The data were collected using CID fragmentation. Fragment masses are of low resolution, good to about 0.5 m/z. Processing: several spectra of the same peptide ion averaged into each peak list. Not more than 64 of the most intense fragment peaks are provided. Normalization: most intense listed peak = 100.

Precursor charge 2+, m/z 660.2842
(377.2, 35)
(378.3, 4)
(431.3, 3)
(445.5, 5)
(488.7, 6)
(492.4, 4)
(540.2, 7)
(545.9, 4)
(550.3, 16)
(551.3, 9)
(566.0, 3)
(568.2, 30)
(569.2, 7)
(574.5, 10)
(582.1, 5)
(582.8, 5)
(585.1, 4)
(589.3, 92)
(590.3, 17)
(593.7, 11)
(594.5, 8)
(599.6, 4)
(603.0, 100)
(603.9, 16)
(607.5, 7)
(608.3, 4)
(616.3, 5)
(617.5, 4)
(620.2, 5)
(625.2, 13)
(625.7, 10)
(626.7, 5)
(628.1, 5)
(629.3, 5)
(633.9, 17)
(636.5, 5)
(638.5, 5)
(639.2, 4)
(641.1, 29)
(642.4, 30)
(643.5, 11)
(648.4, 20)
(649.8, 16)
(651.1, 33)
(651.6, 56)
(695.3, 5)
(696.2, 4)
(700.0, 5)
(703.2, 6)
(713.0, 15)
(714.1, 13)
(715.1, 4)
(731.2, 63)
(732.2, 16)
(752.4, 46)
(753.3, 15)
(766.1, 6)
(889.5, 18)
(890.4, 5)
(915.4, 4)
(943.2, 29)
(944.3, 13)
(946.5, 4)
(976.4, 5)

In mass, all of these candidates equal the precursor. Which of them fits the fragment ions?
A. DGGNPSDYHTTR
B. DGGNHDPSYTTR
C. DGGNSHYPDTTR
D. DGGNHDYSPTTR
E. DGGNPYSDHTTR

Candidate C. The counts of b and y ions that match are 8 for A, 8 for B, 15 for C, 7 for D and 9 for E.

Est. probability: 99%
Marked peaks:
* 377.2 = y3
* 378.3 = y3 iso1
* 431.3 = b5
* 492.4 = y4
* 550.3 = b6-H2O
* 568.2 = b6
* 569.2 = b6 iso1
* 574.5 = y10++
* 589.3 = y5
* 590.3 = y5 iso1
* 603.0 = y11++
* 651.6 = prec-H2O++
* 731.2 = b7
* 732.2 = b7 iso1
* 752.4 = y6
* 753.3 = y6 iso1
* 889.5 = y7
* 890.4 = y7 iso1
* 943.2 = b9
* 944.3 = b9 iso1
* 976.4 = y8